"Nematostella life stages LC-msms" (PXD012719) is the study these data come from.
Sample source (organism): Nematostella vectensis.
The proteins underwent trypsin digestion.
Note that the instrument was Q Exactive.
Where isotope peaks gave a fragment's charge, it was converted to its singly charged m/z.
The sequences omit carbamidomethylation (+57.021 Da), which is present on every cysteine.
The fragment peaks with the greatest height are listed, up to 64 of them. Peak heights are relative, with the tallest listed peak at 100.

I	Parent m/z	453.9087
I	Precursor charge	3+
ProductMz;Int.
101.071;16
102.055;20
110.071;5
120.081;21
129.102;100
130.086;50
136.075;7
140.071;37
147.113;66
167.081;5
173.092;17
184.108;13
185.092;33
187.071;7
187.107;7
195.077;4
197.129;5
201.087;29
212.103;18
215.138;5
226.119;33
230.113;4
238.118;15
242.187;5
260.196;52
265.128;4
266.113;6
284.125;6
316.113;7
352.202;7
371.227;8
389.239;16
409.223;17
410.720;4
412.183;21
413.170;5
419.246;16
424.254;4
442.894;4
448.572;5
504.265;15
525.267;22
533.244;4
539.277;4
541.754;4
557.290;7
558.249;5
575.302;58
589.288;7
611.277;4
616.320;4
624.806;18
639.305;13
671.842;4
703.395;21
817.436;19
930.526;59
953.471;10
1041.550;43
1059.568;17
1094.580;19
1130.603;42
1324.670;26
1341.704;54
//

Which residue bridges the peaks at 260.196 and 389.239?
Gap 129.043: glutamate (E), residue mass 129.043.

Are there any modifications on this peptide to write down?
None.

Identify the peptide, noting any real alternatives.
QTAELNKADELK
Estimated confidence: 0.99

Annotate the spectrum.
- a1, 101.071
- E immonium, 102.055
- y1-H2O, 129.102
- y1-NH3, 130.086
- y1, 147.113
- int(TA), 173.092
- int(AD), 187.071
- int(AE), 201.087
- b2-H2O, 212.103
- b2, 230.113
- y2-H2O, 242.187
- y2, 260.196
- b3-NH3, 284.125
- int(ADE), 316.113
- y6^2, 352.202
- y3-H2O, 371.227
- y3, 389.239
- y7^2, 409.223
- b4-H2O, 412.183
- b4-NH3, 413.170
- y4, 504.265
- b5-H2O, 525.267
- b10-H2O^2, 541.754
- y5-H2O, 557.290
- y5, 575.302
- b6-H2O, 639.305
- y6, 703.395
- y7, 817.436
- y8, 930.526
- b9-H2O, 953.471
- y9-H2O, 1041.550
- y9, 1059.568
- y10, 1130.603